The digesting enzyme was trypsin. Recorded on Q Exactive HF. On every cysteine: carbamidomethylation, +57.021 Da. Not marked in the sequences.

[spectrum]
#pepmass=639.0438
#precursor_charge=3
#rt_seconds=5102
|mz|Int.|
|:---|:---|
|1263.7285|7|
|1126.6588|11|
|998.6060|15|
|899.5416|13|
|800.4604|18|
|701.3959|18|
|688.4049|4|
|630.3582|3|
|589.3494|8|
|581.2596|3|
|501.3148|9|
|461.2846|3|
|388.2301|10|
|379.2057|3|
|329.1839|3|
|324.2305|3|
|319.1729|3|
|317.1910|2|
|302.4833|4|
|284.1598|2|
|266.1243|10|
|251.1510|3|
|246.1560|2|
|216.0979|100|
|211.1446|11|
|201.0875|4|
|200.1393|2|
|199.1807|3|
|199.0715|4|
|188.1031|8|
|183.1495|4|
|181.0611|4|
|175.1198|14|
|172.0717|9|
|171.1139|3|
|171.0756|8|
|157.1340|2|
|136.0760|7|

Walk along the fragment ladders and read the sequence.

The neutral mass calculated from the precursor m/z 639.0438 and charge 3+ is 1914.110 Da.

y series, C-terminal end first, starting from the mass of water plus a proton (19.018):
y1 175.1198: +156.1020 = R
y2 246.1560: +71.0362 = A
y3 317.1910: +71.0350 = A
y4 388.2301: +71.0391 = A
y5 501.3148: +113.0847 = L/I
y6 630.3582: +129.0434 = a gap consistent with E
y7 701.3959: +71.0377 = A
y8 800.4604: +99.0645 = V
y9 899.5416: +99.0812 = V
y10 998.6060: +99.0644 = V
y11 1126.6588: +128.0528 = Q
y12 1263.7285: +137.0697 = H
From the final y ion to the whole peptide (MH+): 651.39 = unidentified residues

Take a proton (1.007) as the start and read the b series from the N-terminus:
b2 216.0979: +215.0906 = tentatively N + T, or Q + S, order unknown
b3 329.1839: +113.0860 = L/I

b 329.1839 plus y 1263.7285 differs from the neutral mass plus two protons by 323.21 = unidentified residues

Sequence with mass gaps: [215.0906 Da]L[323.21 Da]HQVVVA[129.0434 Da]LAAAR. Each L may be isoleucine.

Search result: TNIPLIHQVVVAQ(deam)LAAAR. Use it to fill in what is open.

215.0906: TN, 215.091 by calculation
323.21: PLI, 323.221 by calculation
129.0434: Q(deam), 129.043 by calculation
Calculated mass 1914.105 Da; observed 1914.110 Da.

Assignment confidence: near certain, 99%
Identified fragments:
175.1198 y1
246.1560 y2
317.1910 y3
388.2301 y4
501.3148 y5
630.3582 y6
701.3959 y7
800.4604 y8
899.5416 y9
998.6060 y10
1126.6588 y11
1263.7285 y12
216.0979 b2
329.1839 b3
199.0715 b2-NH3
188.1031 a2
171.1139 VA internal
183.1495 IP-CO internal
201.0875 AQ(deam) internal
211.1446 IP internal
251.1510 IH internal
266.1243 HQ internal
324.2305 IPL internal
461.2846 PLIH internal
589.3494 PLIHQ internal